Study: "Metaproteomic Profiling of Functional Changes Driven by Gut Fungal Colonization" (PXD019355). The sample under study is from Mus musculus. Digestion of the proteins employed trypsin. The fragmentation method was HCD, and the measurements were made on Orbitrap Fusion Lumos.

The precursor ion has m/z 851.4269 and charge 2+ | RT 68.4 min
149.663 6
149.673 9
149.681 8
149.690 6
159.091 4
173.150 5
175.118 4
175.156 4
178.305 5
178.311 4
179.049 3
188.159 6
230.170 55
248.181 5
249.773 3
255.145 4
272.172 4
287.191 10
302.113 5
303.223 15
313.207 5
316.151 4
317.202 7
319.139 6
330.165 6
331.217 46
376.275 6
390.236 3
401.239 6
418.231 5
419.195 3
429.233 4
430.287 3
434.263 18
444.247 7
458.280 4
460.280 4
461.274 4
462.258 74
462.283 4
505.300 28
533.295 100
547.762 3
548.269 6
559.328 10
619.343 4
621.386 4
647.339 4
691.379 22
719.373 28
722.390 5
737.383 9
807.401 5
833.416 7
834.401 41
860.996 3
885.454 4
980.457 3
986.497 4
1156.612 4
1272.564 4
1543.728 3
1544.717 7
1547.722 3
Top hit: (tmt)-SLEYYTVAC(cam)NPR
P(correct): 90%
Alternative assignments: -
Mods: a TMT 6/10/11-plex tag on the N-terminus and carbamidomethylation on C9 | Chemical formula: C72[13C]4H117N18[15N]O23S | Calculated mass: 1700.8395 Da | Error: -0.1 ppm | Backbone bonds with an ion: 9 of 11 | Precursor neutral mass: 1700.839 Da | Residues whose order the peaks leave open: V7-A8, C9-N10
Labelled peaks:
149.663 6 ?
149.673 9 ?
149.681 8 ?
149.690 6 ?
159.091 4 ?
173.150 5 ?
175.118 4 y1
175.156 4 ?
178.305 5 ?
178.311 4 ?
179.049 3 ?
188.159 6 ?
230.170 55 whole tag
248.181 5 ?
249.773 3 ?
255.145 4 y2-NH3
272.172 4 y2
287.191 10 ?
302.113 5 ?
303.223 15 ?
313.207 5 ?
316.151 4 ?
317.202 7 b1
319.139 6 ?
330.165 6 ?
331.217 46 ?
376.275 6 ?
390.236 3 ?
401.239 6 ?
418.231 5 ?
419.195 3 ?
429.233 4 ?
430.287 3 b2
434.263 18 ?
444.247 7 ?
458.280 4 ?
460.280 4 ?
461.274 4 ?
462.258 74 ?
462.283 4 ?
505.300 28 ?
533.295 100 ?
547.762 3 ?
548.269 6 ?
559.328 10 b3
619.343 4 ?
621.386 4 ?
647.339 4 ?
691.379 22 ?
719.373 28 ?
722.390 5 b4
737.383 9 ?
807.401 5 ?
833.416 7 ?
834.401 41 ?
860.996 3 ?
885.454 4 b5
980.457 3 y8
986.497 4 b6
1156.612 4 b8
1272.564 4 y10
1543.728 3 ?
1544.717 7 ?
1547.722 3 ?